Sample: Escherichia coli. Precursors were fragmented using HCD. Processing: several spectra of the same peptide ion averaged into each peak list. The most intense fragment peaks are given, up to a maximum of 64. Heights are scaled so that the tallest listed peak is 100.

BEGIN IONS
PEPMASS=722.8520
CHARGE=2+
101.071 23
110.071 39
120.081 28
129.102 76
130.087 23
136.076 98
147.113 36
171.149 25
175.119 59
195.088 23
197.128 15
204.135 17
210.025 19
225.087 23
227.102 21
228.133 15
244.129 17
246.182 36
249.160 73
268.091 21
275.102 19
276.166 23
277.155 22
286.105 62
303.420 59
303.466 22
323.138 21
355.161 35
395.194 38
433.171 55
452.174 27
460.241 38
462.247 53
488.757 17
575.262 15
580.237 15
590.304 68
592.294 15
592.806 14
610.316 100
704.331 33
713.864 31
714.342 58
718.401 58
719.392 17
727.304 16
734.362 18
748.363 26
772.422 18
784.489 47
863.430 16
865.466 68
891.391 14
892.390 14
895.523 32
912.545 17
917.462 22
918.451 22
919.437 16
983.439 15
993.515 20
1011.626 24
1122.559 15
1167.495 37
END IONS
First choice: Q[Gln->pyro-Glu]NPEQFKQWTR - 99%
Modifications: cyclisation to pyroglutamate on Q1; Explained intensity: 35%; Cleavages seen: 9 of 10; Residues whose order the peaks leave open: Q1-N2
Identified fragments:
101.071: immonium Q
120.081: immonium F
175.119: y1+
276.166: y2+
323.138: b3+
355.161: int. PEQ
452.174: b4+
462.247: y3+
488.757: y7-NH3++
580.237: b5+
590.304: y4+
610.316: y9++
714.342: precursor-NH3++
718.401: y5+
719.392: y5+ 13C
727.304: b6+
865.466: y6+
993.515: y7+
1122.559: y8+